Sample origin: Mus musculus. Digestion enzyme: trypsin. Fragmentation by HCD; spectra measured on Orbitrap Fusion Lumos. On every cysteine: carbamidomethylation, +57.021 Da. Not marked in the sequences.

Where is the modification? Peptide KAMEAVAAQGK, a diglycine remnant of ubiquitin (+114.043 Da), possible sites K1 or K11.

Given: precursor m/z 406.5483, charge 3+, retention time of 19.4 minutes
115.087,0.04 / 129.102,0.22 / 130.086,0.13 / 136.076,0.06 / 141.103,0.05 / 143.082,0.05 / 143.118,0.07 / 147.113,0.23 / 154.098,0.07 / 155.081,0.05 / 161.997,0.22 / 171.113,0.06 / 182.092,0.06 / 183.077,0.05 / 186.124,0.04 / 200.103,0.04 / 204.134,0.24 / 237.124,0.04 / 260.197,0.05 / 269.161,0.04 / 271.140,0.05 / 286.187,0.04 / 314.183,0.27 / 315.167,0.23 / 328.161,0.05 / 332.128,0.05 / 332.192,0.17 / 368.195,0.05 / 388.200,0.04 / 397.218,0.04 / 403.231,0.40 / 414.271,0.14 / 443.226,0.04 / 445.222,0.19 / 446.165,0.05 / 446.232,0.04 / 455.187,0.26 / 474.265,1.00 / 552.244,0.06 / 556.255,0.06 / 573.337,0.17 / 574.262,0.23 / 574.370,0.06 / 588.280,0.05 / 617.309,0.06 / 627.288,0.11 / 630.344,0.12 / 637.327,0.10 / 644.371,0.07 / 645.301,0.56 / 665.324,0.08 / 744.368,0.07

y4 at 403.231, y5 at 474.265 and b5 at 645.301 will fit K1 but will not fit K11. The site is K1, and the peptide is written K[+114.0429]AMEAVAAQGK.

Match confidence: 99%
Fragment assignments: internal AA-CO at 115.087 | y1-H2O at 129.102 | y1-NH3 at 130.086 | internal AA at 143.082 | internal AV-CO at 143.118 | y1 at 147.113 | internal AV at 171.113 | y2-H2O at 186.124 | internal AQ at 200.103 | y2 at 204.134 | internal AAQ at 271.140 | a2 at 286.187 | b2 at 314.183 | y3-NH3 at 315.167 | internal AAQG at 328.161 | internal AME at 332.128 | y3 at 332.192 | y4 at 403.231 | b3 at 445.222 | y5 at 474.265 | b4-H2O at 556.255 | y6 at 573.337 | b4 at 574.262 | a5 at 617.309 | b5-H2O at 627.288 | y7 at 644.371 | b5 at 645.301 | b6 at 744.368